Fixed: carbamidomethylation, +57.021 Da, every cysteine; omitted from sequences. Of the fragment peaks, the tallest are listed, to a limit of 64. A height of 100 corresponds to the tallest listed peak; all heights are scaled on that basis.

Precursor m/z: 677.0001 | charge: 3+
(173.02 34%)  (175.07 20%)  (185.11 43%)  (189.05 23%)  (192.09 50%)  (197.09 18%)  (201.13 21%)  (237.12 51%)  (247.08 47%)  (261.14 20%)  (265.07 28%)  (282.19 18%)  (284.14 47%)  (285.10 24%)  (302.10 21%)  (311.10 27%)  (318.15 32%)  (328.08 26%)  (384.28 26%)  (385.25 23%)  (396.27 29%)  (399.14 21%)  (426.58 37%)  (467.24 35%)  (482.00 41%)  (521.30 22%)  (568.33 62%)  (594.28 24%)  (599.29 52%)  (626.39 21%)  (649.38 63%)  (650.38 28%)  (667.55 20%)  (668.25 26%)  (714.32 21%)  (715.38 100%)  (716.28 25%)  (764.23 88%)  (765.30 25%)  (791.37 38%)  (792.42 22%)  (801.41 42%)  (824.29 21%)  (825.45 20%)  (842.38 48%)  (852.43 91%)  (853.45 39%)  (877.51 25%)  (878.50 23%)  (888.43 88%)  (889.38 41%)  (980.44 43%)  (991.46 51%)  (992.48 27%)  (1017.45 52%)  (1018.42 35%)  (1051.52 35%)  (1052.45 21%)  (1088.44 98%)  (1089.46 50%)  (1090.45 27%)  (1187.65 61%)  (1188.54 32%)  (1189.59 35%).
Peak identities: 175.07 b3++ | 185.11 y1 | 261.14 y4++ | 384.28 y3 | 521.30 y4 | 594.28 y11++ | 649.38 y6 | 650.38 y6 isotope | 764.23 y7 | 765.30 y7 isotope | 824.29 b7-H2O | 842.38 b7 | 877.51 y8 | 991.46 y9 | 992.48 y9 isotope | 1187.65 y11 | 1188.54 y11 isotope
Best candidate: K(+8.01)NPDDYTPVNIDGAHAQR(+10.01), probability 0.99
Mass error: +0.2 ppm; Intensity explained: 26%; Backbone bonds with an ion: 9 of 17; Order taken from the database: K1-P3, D4-T7, P8-V9, G13-A14, A16-Q17

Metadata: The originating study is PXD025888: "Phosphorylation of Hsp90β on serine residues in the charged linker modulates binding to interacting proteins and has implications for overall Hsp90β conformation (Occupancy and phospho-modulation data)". Species sampled: Homo sapiens. The peptides were measured on Orbitrap Fusion. Fragment tolerance: 0.5 m/z.